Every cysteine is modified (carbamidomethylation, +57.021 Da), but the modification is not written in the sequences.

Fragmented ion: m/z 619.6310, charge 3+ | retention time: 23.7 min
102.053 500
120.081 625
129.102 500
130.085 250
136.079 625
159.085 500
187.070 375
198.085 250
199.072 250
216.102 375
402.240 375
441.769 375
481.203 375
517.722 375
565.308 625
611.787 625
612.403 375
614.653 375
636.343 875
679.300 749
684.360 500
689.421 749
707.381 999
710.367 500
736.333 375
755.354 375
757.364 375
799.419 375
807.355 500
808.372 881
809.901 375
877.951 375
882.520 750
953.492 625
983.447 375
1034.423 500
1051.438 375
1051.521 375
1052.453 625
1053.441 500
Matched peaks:
707.381 → y6
636.343 → y5
679.300 → b6
565.308 → y4
102.053 → immonium E
807.355 → b8
402.240 → y3
481.203 → b4
736.333 → b7
1051.438 → b10
Top candidate: HDIDPTGAEDVAAYLNR [firm]
Mods: none
Elemental formula: C79H121N23O29
Calculated monoisotopic mass: 1855.8701 Da
Precursor mass error: +0.6 ppm
Matched intensity: 29%
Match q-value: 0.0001
Measured neutral mass: 1855.871 Da
Order not fixed by the main ion series: H1-D4, P5-T6, E9-D10, L15-R17

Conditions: Sample conditions: organism: Schwanniomyces etchellsii; strain: CECT 11406; material: yeast cells. The protease here was trypsin. Which instrument? TripleTOF 6600+.